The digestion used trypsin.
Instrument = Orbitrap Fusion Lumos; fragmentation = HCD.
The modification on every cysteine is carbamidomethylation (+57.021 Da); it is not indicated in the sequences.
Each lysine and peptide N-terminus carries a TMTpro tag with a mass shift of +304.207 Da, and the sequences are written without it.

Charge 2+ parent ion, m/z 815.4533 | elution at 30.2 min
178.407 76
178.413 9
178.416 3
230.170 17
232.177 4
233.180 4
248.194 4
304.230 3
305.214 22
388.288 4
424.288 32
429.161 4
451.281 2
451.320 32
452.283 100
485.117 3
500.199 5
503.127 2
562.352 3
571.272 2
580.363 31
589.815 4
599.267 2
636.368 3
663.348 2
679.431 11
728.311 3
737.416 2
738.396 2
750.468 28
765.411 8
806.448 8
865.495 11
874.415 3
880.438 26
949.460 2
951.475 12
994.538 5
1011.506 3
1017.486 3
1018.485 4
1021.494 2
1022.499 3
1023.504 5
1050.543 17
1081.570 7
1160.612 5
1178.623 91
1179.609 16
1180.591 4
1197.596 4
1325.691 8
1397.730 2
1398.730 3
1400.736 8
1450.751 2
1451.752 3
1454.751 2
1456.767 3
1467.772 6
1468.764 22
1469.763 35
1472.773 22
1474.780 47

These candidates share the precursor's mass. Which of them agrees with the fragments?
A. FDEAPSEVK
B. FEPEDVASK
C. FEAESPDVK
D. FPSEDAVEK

FPSEDAVEK, choice D. How many b and y ions does each candidate match? 6 for A, 4 for B, 4 for C and 15 for D.

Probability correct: 99%
What each peak is: b1+ (452.283), y8+ (1178.623), a1+ (424.288), y1+ (451.320), y2+ (580.363), y4+ (750.468), b5+ (880.438), whole tag (305.214), b7+ (1050.543), b6+ (951.475), y3+ (679.431), y5+ (865.495), b4+ (765.411), precursor-H2O++ (806.448), y7+ (1081.570), y6+ (994.538), y8-H2O+ (1160.612), internal PSEDA (500.199), internal PSED (429.161), y8++ (589.815), b3+ (636.368), y2-H2O+ (562.352), internal PSEDAV (599.267), a4+ (737.416)